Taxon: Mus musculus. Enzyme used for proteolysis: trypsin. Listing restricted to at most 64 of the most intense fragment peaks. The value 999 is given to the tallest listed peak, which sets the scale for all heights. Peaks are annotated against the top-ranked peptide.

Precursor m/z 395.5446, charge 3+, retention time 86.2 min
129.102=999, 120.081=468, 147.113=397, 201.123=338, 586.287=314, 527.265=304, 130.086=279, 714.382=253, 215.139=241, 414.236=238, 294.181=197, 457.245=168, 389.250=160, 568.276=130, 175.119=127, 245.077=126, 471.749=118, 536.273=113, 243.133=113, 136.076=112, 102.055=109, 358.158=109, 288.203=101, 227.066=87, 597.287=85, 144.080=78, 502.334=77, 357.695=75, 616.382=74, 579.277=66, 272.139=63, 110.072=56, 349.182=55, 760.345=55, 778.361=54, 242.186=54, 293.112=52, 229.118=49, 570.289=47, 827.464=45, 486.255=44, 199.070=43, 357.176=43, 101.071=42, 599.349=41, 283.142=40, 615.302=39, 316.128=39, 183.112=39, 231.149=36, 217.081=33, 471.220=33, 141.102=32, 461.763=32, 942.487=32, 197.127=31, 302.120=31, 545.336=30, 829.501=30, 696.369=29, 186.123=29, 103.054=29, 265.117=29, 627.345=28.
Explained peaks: 147.113 (y1), 294.181 (y2), 457.245 (y3), 586.287 (y4), 714.382 (y5), 357.695 (y5²⁺), 827.464 (y6), 414.236 (y6²⁺), 942.487 (y7), 471.749 (y7²⁺), 536.273 (y8²⁺), 243.133 (b2), 358.158 (b3), 129.102 (y1-H2O), 130.086 (y1-NH3), 568.276 (y4-H2O), 696.369 (y5-H2O), 349.182 (y5-NH3²⁺), 527.265 (y8-H2O²⁺), 215.139 (a2), 201.123 (DL-CO internal), 217.081 (ED-CO internal), 227.066 (ED-H2O internal), 229.118 (DL internal), 242.186 (LK internal), 245.077 (ED internal), 265.117 (EY-CO internal), 293.112 (EY internal), 486.255 (EDLK internal), 102.055 (imm E), 120.081 (imm F), 136.076 (imm Y)
Call: LEDLKEYFK (99%)
Calculated mass: 1183.6125 Da | Error: -0.4 ppm | Backbone bonds with an ion: 8 of 8 | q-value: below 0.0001 | Residues the ladder does not order: none